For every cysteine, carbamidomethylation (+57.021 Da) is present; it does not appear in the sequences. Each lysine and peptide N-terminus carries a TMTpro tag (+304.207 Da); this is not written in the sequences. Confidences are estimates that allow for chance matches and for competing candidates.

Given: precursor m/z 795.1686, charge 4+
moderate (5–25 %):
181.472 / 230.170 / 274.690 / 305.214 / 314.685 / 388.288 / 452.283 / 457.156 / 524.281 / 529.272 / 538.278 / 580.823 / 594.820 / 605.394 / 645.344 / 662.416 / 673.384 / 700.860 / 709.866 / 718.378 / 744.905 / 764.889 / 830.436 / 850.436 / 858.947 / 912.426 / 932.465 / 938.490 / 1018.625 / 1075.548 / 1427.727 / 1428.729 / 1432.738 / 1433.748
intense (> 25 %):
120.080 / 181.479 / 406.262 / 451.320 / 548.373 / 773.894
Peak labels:
451.320  y1 +K
548.373  y2 +P
274.690  y2++
662.416  y3 +N
406.262  b1 +T
938.490  b6
1075.548  b7 +H
538.278  b7++
594.820  b8++ +I
645.344  b9++ +T
709.866  b10++ +E
773.894  b11++ +Q
830.436  b12++ +I
858.947  b13++ +G
932.465  b14++ +M[+15.9949]
529.272  b7-H2O++
700.860  b10-H2O++
764.889  b11-H2O++
850.436  b13-NH3++
120.080  F immonium
305.214  cleaved tag
Best match: TPGTW[+3.9949]SHITEQIGM[+15.9949]FSFTGLNPK
Match confidence: high, 85%
Calculated mass: 3176.6462 Da; Error: -0.3 ppm; Bonds covered: 13 of 22; Stretches of unproven order: P2-S6, F15-L20

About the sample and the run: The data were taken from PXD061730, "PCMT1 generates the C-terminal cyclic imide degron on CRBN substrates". The study covers Homo sapiens and Mus musculus. Conditions of this sample: run type: fraction series; material: hippocampus; tmt channels: wild type and Crbn knockout mice (4 each); fraction: 14. Protein digestion was performed with trypsin. Mass spectrometer: Orbitrap Eclipse. Fragmentation method: HCD.